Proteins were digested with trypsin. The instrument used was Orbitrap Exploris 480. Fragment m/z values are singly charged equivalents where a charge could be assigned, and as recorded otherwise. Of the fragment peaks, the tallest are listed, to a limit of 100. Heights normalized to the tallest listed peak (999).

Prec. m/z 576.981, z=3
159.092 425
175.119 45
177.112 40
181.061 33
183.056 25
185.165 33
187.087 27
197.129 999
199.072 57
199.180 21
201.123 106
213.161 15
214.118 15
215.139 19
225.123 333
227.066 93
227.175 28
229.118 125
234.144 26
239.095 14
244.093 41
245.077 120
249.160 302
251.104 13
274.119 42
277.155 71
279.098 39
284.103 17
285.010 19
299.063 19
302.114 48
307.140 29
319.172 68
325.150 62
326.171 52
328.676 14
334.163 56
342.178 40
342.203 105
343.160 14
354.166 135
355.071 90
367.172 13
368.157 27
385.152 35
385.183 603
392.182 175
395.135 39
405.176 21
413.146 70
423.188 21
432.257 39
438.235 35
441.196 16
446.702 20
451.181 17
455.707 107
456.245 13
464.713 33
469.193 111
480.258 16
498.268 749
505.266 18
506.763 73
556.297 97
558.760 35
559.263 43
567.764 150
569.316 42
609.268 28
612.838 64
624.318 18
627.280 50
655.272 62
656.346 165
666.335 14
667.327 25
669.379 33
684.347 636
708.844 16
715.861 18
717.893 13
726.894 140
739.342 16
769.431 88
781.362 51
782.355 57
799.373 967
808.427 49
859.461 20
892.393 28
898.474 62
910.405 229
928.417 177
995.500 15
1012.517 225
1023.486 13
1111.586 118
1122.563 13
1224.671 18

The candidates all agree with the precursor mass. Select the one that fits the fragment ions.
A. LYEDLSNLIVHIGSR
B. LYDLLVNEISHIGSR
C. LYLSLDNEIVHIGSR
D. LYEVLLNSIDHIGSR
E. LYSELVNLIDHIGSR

B, which is LYDLLVNEISHIGSR. b and y ions matched to peaks: 7 for A, 20 for B, 7 for C, 13 for D and 8 for E.

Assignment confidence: near certain, 99%
Identified fragments: y1 (175.12) | a2 (249.16) | b2 (277.16) | y3 (319.17) | y6++ (328.68) | b3 (392.18) | y4 (432.26) | b4 (505.27) | y9++ (506.76) | y10++ (556.30) | y5 (569.32) | y11++ (612.84) | y6 (656.35) | y12++ (669.38) | y13-H2O++ (717.89) | y13++ (726.89) | y7 (769.43) | y14++ (808.43) | y8 (898.47) | y9 (1012.52) | y10 (1111.59) | y11 (1224.67)